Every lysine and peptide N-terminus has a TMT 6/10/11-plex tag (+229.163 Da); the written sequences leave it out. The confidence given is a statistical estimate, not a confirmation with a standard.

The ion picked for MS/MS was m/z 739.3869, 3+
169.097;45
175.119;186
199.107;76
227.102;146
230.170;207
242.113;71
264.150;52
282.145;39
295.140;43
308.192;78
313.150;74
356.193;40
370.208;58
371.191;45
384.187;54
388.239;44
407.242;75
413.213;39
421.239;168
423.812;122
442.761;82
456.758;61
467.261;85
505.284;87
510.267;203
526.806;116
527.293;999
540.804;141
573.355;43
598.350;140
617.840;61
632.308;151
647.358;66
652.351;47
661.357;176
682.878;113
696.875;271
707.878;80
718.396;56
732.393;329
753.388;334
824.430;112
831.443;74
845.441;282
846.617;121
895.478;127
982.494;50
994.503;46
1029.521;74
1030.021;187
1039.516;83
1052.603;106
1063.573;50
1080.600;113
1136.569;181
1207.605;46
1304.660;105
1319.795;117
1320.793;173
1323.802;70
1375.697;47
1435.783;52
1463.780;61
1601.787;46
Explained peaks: y1 = 175.119, y5 = 527.293, y5^2 = 264.150, y7 = 753.388, y8 = 824.430, y10 = 982.494, y11 = 1039.516, y12 = 1136.569, y13 = 1207.605, y14 = 1304.660, y15 = 1375.697, y17 = 1601.787, b2 = 388.239, b4^2 = 308.192, b6^2 = 421.239, b7^2 = 456.758, b8^2 = 505.284, b9 = 1080.600, b9^2 = 540.804, b11^2 = 617.840, b12^2 = 661.357, b13^2 = 696.875, b14 = 1463.780, b14^2 = 732.393, b16^2 = 845.441, y4-NH3 = 413.213, y5-NH3 = 510.267, b4-NH3 = 598.350, b9-NH3 = 1063.573, b12-H2O^2 = 652.351, a9 = 1052.603, a14 = 1435.783, int. AP = 169.097, int. PE-CO = 199.107, int. PE = 227.102, int. PGS = 242.113, int. PPS = 282.145, int. APGS = 313.150, int. PGSAA = 384.187, intact tag = 230.170
Leading candidate: SAARPEAPAPGSAAPEPPSAR, 99%
Modifications: only the fixed ones
Elemental formula: C92[13C]4H155N28[15N]O31
Calculated mass: 2215.1548 Da
Mass error: -7.2 ppm
Matched intensity: 72%
Bond coverage: 13 of 20
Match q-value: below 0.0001
Source protein: Synaptopodin 2-like protein (SYNPO2L, F7DZH1)
Residues: 639-659
Taxon: Equus caballus
Measured neutral mass: 2215.139 Da
Residues whose order the peaks leave open: S1-A2, A3-R4, P5-E6, P15-E16, P17-A20

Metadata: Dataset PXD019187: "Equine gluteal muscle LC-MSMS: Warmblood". organism=Equus caballus. The sample: strain: Warmblood; material: gluteus medius muscle; mixed groups: myofibrillar myopathy and control horses in one TMT10 set; extract: RIPA buffer protein extract, tryptic peptides. The proteins underwent trypsin digestion. Data acquired on Q Exactive HF.